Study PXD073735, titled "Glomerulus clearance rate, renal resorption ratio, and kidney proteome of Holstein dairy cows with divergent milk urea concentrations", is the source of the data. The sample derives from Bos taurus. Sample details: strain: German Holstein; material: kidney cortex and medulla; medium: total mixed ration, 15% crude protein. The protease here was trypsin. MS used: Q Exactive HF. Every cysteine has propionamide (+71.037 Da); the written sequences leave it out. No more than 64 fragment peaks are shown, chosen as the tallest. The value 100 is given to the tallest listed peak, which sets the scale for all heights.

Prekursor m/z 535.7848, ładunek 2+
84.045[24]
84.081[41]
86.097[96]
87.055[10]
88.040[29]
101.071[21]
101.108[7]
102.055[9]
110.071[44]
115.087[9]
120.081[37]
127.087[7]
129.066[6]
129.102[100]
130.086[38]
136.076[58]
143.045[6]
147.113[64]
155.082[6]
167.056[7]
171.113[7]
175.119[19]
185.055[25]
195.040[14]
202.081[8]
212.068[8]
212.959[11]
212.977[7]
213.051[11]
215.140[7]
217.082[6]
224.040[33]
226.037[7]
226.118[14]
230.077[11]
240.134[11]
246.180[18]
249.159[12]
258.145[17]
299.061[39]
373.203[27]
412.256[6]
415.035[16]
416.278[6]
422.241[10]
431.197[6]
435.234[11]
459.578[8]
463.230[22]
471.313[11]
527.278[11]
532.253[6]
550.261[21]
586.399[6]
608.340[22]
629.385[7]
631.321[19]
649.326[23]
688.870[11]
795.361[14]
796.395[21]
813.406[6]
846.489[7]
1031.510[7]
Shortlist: {"(pyro)-QTIHSVFQK": "99%"}
Mods: cyclisation to pyroglutamate on the N-terminus
Error: -0.6 ppm
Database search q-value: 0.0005
Source protein: ATP binding cassette subfamily D member 3 (ABCD3, A0A3Q1LG95)
Observed mass: 1069.555 Da
Assigned peaks: {"84.045": "a1", "84.081": "K-NH3 immonium", "86.097": "L/I immonium", "101.071": "Q immonium", "101.108": "K immonium", "110.071": "H immonium", "120.081": "F immonium", "129.102": "y1-H2O", "130.086": "y1-NH3", "147.113": "y1", "215.140": "internal TI", "258.145": "y2-NH3", "373.203": "y6 2+", "422.241": "y3", "435.234": "a4", "463.230": "b4", "532.253": "b5-H2O", "550.261": "b5", "608.340": "y5", "631.321": "b6-H2O", "649.326": "b6", "796.395": "b7"}